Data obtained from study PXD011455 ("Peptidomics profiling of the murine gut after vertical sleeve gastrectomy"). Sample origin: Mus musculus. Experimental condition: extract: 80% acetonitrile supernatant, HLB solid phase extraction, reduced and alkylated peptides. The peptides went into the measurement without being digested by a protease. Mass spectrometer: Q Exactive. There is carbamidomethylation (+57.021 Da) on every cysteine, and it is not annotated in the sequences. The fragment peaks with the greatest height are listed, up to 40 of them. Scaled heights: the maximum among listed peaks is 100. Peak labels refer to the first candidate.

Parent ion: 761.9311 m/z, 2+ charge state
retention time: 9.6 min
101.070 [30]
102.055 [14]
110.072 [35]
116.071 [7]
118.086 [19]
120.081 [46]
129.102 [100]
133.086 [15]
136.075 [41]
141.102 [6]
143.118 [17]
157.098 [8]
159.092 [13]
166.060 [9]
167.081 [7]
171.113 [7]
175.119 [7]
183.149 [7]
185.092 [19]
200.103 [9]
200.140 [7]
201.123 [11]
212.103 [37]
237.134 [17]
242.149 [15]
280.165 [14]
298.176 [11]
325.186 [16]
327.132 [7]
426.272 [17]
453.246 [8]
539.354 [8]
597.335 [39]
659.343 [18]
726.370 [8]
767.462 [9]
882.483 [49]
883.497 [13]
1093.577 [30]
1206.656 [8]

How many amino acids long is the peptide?
Residue count: 14.

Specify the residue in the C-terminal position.
V = valine.

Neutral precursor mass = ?
Mass (neutral) 1521.848 Da, computed as (m/z − 1.00728) × 2.

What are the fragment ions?
y1 +V (118.09), b2 +SP (185.09), b3 +L (298.18), b4 +K (426.27), b5 +L (539.35), b7 +EV (767.46), b8 +D (882.48), b10 +PN (1093.58), b11 +I (1206.66), y2-H2O (171.11), b2-H2O (167.08), b3-H2O (280.17), a2 (157.10), PNI internal (325.19), DPN internal (327.13), PNIQ internal (453.25), immonium Q (101.07), immonium E (102.06)

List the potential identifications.
SPLKLEVDPNIQAV [confident]